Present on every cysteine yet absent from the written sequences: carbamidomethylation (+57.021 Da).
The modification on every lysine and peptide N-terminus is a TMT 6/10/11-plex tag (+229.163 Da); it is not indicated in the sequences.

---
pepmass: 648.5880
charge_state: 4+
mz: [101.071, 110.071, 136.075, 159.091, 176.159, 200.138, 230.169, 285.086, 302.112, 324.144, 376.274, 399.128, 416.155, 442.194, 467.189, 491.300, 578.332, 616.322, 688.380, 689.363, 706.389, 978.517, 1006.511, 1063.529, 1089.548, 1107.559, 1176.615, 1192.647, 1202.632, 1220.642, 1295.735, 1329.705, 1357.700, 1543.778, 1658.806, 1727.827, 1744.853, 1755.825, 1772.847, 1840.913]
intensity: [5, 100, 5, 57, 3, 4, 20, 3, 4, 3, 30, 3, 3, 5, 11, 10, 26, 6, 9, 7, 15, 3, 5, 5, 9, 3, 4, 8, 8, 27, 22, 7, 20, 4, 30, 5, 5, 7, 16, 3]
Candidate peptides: {"DRDNYITIHWDNIQSDK": "secure, 99%"}
PTMs: only the fixed ones
Monoisotopic mass: 2590.3182 Da
Error: +1.8 ppm
Explained intensity: 87%
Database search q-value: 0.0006
Assigned peaks: 101.071 is immonium Q | 110.071 is immonium H | 136.075 is immonium Y | 159.091 is immonium W | 230.169 is intact tag | 302.112 is int WD | 324.144 is int HW | 376.274 is y1 | 416.155 is int WDN | 491.300 is y2 | 578.332 is y3 | 616.322 is b3 | 688.380 is y4-H2O | 689.363 is y4-NH3 | 706.389 is y4 | 978.517 is a6 | 1006.511 is b6 | 1089.548 is b7-H2O | 1107.559 is b7 | 1192.647 is a8 | 1202.632 is b8-H2O | 1220.642 is b8 | 1329.705 is a9 | 1357.700 is b9 | 1543.778 is b10 | 1658.806 is b11 | 1744.853 is a12 | 1755.825 is b12-NH3 | 1772.847 is b12

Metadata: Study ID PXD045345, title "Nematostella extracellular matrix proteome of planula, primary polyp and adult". Organism: Nematostella vectensis. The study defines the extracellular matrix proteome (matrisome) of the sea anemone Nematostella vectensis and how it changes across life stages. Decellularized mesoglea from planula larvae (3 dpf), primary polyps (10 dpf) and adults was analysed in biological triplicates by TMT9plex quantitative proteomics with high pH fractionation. Experimental condition: material: decellularized mesoglea (extracellular matrix). The protease here was trypsin. Acquisition instrument: Q Exactive.